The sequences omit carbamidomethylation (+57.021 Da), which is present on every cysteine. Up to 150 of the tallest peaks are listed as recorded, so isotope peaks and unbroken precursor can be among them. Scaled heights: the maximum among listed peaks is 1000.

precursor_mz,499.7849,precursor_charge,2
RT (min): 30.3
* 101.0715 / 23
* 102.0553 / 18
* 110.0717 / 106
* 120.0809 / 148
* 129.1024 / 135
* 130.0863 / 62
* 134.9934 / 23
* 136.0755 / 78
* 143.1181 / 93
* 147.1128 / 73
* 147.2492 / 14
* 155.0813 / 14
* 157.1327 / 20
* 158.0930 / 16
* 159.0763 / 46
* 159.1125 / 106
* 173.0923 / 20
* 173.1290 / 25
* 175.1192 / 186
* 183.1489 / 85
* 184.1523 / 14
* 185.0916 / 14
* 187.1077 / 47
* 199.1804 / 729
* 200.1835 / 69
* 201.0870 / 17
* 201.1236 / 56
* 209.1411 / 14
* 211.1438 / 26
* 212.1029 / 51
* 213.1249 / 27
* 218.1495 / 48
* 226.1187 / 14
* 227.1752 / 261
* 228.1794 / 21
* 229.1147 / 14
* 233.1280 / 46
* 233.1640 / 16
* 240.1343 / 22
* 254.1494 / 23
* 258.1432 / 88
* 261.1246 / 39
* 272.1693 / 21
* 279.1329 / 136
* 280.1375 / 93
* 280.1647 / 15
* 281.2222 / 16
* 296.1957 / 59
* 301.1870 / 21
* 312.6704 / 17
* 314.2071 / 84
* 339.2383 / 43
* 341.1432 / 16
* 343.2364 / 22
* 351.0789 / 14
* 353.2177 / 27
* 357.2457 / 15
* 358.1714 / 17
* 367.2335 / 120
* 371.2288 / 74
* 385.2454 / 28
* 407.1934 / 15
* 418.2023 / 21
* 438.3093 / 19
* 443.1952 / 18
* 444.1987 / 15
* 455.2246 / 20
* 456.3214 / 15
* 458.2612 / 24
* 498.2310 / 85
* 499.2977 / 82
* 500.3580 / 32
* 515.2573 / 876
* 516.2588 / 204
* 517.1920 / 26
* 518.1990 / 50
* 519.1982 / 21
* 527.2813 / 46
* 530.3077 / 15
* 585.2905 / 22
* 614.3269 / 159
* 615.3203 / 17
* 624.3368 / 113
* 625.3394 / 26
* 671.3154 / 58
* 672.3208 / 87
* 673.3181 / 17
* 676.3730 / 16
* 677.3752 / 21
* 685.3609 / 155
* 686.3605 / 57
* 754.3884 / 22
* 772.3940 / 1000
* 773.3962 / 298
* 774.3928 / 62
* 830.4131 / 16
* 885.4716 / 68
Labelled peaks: 175.1192 y1 +R, 418.2023 y4 +GGE, 515.2573 y5 +P, 614.3269 y6 +V, 685.3609 y7 +A, 772.3940 y8 +S, 885.4716 y9 +L, 227.1752 b2 +LL, 314.2071 b3 +S, 385.2454 b4 +A, 158.0930 y1-NH3, 754.3884 y8-H2O, 296.1957 b3-H2O, 367.2335 b4-H2O, 199.1804 a2, 155.0813 PG internal, 159.0763 SA internal, 173.1290 LS-CO internal, 201.1236 LS internal, 212.1029 PGG internal, 240.1343 SAV-H2O internal, 254.1494 VPG internal, 258.1432 SAV internal, 341.1432 PGGE internal, 371.2288 LSAV internal, 102.0553 imm(E), 200.1835 a2 isotope, 228.1794 b2 isotope, 516.2588 y5 isotope, 686.3605 y7 isotope, 773.3962 y8 isotope, 774.3928 y8 2nd isotope
Call: LLSAVPGGER
Reliability: confident, 99%
Other contenders: -
Mods: none
Molecular formula: C43H75N13O14
Calculated monoisotopic mass: 997.5556 Da
Precursor error: -0.4 ppm
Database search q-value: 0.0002
Organism: Mus musculus
Precursor neutral mass: 997.555 Da
Residues whose order the peaks leave open: G7-E9

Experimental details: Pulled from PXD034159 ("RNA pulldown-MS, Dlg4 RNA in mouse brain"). Sample source (organism): Mus musculus. Sample details: material: brain lysate; extract: RNA pulldown eluate (biotin elution). Protein cleavage by trypsin. The instrument used was Q Exactive HF.